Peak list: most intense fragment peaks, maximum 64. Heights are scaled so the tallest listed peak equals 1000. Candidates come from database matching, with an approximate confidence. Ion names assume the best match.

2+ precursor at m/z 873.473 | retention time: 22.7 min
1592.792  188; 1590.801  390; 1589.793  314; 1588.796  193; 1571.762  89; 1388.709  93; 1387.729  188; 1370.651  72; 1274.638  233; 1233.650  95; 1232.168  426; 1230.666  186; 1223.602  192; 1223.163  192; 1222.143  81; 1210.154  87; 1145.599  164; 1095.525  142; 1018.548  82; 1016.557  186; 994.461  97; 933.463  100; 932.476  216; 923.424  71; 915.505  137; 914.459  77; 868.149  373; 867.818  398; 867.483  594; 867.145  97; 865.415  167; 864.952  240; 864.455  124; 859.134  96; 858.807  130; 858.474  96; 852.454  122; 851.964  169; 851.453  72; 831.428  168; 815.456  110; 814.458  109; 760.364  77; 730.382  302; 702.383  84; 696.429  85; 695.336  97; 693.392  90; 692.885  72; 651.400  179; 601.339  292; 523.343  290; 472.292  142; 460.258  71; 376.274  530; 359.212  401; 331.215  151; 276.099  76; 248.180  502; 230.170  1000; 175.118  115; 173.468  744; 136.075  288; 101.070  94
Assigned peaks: 376.274 -> y1 +K(tmt); 523.343 -> y2 +F; 651.400 -> y3 +Q; 814.458 -> y4 +Y; 915.505 -> y5 +T; 1016.557 -> y6 +T; 1145.599 -> y7 +E; 1274.638 -> y8 +E; 1387.729 -> y9 +L; 359.212 -> b1 +(tmt)-E; 472.292 -> b2 +L; 601.339 -> b3 +E; 730.382 -> b4 +E; 831.428 -> b5 +T; 932.476 -> b6 +T; 1095.525 -> b7 +Y; 1223.602 -> b8 +Q; 1370.651 -> b9 +F; 914.459 -> b6-H2O; 331.215 -> a1; 702.383 -> a4; 864.455 -> parent-H2O 2+; 864.952 -> parent-NH3 2+; 101.070 -> imm Q; 136.075 -> imm Y; 230.170 -> tag ion; 815.456 -> y4 isotope
Likeliest peptide: (tmt)-ELEETTYQFK(tmt)
Match probability: 99%
Calculated mass: 1744.9289 Da
Cleavages seen: 9 of 9
From protein: Dynamin-like GTPase MGM1, mitochondrial (MGM1, G0SGC7)
Protein positions: 531-540
Species: Chaetomium thermophilum

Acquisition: Material from Thermochaetoides thermophila was analysed. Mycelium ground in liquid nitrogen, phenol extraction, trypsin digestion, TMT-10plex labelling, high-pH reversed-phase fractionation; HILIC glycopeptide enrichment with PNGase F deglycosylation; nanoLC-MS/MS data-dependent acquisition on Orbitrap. The enzyme used for digestion was trypsin. MS/MS on Q Exactive Plus, fragmentation by HCD.